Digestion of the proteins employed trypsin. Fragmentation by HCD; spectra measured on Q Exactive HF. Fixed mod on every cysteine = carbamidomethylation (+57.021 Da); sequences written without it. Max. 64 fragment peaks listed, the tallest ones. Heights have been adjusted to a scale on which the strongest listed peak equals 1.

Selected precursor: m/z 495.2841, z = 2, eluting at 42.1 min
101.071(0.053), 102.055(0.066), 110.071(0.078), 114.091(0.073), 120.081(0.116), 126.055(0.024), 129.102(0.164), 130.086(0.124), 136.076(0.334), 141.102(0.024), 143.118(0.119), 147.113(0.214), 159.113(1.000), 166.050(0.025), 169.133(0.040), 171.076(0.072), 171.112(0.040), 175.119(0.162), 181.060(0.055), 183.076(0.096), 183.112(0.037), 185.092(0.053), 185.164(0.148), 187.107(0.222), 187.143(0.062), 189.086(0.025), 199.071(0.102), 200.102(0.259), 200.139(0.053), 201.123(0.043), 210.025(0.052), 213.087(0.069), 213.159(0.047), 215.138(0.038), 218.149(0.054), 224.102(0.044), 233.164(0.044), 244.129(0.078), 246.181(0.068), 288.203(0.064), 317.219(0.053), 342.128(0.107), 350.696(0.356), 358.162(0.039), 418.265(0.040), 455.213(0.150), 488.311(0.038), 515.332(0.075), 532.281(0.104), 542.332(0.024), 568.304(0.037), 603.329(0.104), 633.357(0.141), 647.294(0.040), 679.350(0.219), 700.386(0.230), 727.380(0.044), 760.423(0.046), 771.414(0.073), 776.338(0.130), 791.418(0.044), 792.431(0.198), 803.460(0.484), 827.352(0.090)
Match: SVGINTTVAK
Probability: 0.99
Molecular formula: C42H76N12O15
Mass error: -1.7 ppm
Backbone bonds with an ion: 7 of 9
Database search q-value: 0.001
Neutral mass: 988.554 Da
Stretches of unproven order: S1-V2, N5-T6
Peak labels: 129.102 (y1-H2O), 130.086 (y1-NH3), 147.113 (y1), 159.113 (a2), 187.107 (b2), 200.139 (y2-H2O), 201.123 (y2-NH3), 218.149 (y2), 244.129 (b3), 317.219 (y3), 418.265 (y4), 633.357 (y6), 803.460 (y8)